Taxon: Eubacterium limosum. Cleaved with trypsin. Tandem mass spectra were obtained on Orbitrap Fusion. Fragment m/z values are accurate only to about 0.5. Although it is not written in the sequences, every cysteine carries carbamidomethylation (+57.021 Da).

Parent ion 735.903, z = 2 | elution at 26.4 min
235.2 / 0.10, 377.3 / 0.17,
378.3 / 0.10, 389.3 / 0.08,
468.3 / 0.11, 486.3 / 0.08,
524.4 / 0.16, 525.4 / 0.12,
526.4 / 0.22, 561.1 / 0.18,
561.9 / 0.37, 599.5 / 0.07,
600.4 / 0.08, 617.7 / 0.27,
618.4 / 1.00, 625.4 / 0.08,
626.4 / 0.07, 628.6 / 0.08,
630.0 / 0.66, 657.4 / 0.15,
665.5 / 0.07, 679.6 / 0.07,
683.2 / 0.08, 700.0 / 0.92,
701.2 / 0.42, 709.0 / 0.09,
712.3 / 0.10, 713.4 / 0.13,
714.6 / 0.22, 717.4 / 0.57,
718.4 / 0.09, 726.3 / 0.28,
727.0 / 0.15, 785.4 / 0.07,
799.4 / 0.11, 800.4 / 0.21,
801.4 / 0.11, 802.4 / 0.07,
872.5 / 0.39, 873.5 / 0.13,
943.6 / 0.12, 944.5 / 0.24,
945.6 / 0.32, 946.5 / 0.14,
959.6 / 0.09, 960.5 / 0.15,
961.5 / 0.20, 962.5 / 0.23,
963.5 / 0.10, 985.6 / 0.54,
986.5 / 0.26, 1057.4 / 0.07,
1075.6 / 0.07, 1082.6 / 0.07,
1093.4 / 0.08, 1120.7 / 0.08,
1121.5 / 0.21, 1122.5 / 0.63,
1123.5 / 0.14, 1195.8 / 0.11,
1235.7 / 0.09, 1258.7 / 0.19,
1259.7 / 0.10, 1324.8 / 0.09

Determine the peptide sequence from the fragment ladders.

The neutral mass is 1469.791 Da for the 2+ precursor at m/z 735.903.

y series, read from the C-terminus, starting from water plus a proton (19.018):
y ion 389.3: +370.3 = a gap, left open
y ion 526.4: +137.1 = H
y ion 657.4: +131.0 = M
y ion 785.4: +128.0 = K/Q
y ion 872.5: +87.1 = S
y ion 985.6: +113.1 = L/I
y ion 1258.7: +273.1 = maybe C(+57.02) + L/I, or S + W; order not shown
What remains between the final y ion and the whole peptide (MH+)? 212.1 = maybe D + P, or L/I + V; order not shown

In the b series, reading runs from the N-terminus and begins at a proton (1.007):
b ion 486.3: +485.3 = a gap, left open
b ion 599.5: +113.2 = L/I
b ion 945.6: +346.1 = maybe C(+57.02) + W; order not shown
b ion 1082.6: +137.0 = H
b ion 1195.8: +113.2 = L/I
b ion 1324.8: +129.0 = E
Difference between MH+ less water and the last b ion: 128.0 = K/Q

Reading, N- to C-terminus: {212.1}{273.1}LS(K/Q)MHLE(K/Q) (unresolved stretches are given as masses). Any L could be I.

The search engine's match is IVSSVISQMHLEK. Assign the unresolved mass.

- IV: calculated 212.152, observed 212.1
- SSV: calculated 273.132, observed 273.1
Peptide mass: 1469.791 Da (calculated).

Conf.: 99%
Marked peaks: 389.3 (y(3)); 526.4 (y(4)); 657.4 (y(5)); 785.4 (y(6)); 872.5 (y(7)); 985.6 (y(8)); 1258.7 (y(11)); 630.0 (y(11)^2+); 679.6 (y(12)^2+); 486.3 (b(5)); 599.5 (b(6)); 945.6 (b(9)); 1082.6 (b(10)); 1195.8 (b(11)); 1324.8 (b(12)); 468.3 (b(5)-H2O); 727.0 (prec-H2O^2+); 873.5 (y(7) iso1); 946.5 (b(9) iso1); 986.5 (y(8) iso1); 1259.7 (y(11) iso1)